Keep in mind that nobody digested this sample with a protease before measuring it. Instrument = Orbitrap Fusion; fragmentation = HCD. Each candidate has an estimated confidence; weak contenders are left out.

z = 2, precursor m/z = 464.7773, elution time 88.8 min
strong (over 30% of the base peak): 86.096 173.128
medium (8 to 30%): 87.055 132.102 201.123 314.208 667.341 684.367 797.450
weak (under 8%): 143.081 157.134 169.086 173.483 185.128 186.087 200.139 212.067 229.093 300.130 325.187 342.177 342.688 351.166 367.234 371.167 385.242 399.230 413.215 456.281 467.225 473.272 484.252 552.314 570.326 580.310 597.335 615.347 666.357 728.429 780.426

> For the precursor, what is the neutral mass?
In daltons, 927.540, from (m/z − 1.00728) × 2.

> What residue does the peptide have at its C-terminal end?
Leucine or isoleucine, written L/I.

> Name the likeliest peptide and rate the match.
SLLAANNLL - very strong, 99%

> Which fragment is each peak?
86.096 immonium L/I, 87.055 immonium N, 132.102 y1, 143.081 internal AA, 157.134 internal LA-CO, 173.128 a2, 185.128 internal LA, 186.087 internal AN, 201.123 b2, 229.093 internal NN, 300.130 internal ANN, 314.208 b3, 342.177 internal NNL, 367.234 b4-H2O, 371.167 internal AANN, 385.242 b4, 413.215 internal ANNL, 456.281 b5, 473.272 y4, 552.314 b6-H2O, 570.326 b6, 615.347 y6, 666.357 b7-H2O, 667.341 b7-NH3, 684.367 b7, 728.429 y7, 780.426 b8-NH3, 797.450 b8

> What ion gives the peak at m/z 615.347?
The identity of the m/z 615.347 peak is y6: the last 6 residues (AANNLL), charge 1+.

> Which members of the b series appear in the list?
b2, b3, b4, b5, b6, b7 and b8.